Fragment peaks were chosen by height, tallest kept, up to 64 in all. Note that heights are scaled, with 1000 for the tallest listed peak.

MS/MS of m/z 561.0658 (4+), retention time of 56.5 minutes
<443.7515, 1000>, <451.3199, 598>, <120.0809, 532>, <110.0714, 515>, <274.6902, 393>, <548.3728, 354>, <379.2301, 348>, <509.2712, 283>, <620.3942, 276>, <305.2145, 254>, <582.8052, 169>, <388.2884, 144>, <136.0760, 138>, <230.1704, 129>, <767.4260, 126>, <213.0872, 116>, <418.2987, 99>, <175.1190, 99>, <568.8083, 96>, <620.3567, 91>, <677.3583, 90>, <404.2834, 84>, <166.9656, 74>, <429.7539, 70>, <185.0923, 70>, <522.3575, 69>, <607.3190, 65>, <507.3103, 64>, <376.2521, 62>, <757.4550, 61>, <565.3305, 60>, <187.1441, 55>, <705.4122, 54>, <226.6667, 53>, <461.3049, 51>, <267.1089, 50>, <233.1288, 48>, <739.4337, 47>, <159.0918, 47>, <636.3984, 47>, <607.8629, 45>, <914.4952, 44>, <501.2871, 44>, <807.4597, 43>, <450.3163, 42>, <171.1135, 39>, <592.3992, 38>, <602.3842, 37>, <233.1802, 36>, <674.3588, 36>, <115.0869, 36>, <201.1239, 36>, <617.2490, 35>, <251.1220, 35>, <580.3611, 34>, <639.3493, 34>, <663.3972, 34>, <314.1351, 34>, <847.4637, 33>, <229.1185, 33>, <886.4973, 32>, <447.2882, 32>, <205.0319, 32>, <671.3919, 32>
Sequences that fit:
* [TMTpro]-TTIHEMFLSTLDPK[TMTpro] - almost certain
Mods: a TMTpro tag on the N-terminus and a TMTpro tag on K14 | Chemical formula: C89[13C]14H167N19[15N]4O29S | Monoisotopic mass: 2240.2372 Da | Share of listed intensity explained: 68% | Bonds covered: 10 of 13 | Source protein: Acyl-coenzyme A thioesterase 9, mitochondrial (ACOT9, Q9Y305) | Location: 259-272 | Measured neutral mass: 2240.234 Da
Peaks accounted for: 451.32 [y1], 548.37 [y2], 274.69 [y2^2], 663.40 [y3], 507.31 [b2], 620.39 [b3], 757.46 [b4], 379.23 [b4^2], 886.50 [b5], 443.75 [b5^2], 509.27 [b6^2], 582.81 [b7^2], 639.35 [b8^2], 602.38 [b3-H2O], 592.40 [a3], 185.09 [internal DP-CO], 201.12 [internal LS], 213.09 [internal DP], 229.12 [internal LD], 267.11 [internal HE], 110.07 [imm H], 120.08 [imm F], 305.21 [cleaved tag]

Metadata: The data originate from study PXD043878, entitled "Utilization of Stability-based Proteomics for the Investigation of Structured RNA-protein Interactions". Species sampled: Homo sapiens. The sample: strain: LNCaP; material: nuclear lysate. Protease for the digest: trypsin. Acquisition details: instrument Orbitrap Exploris 480, fragmentation HCD.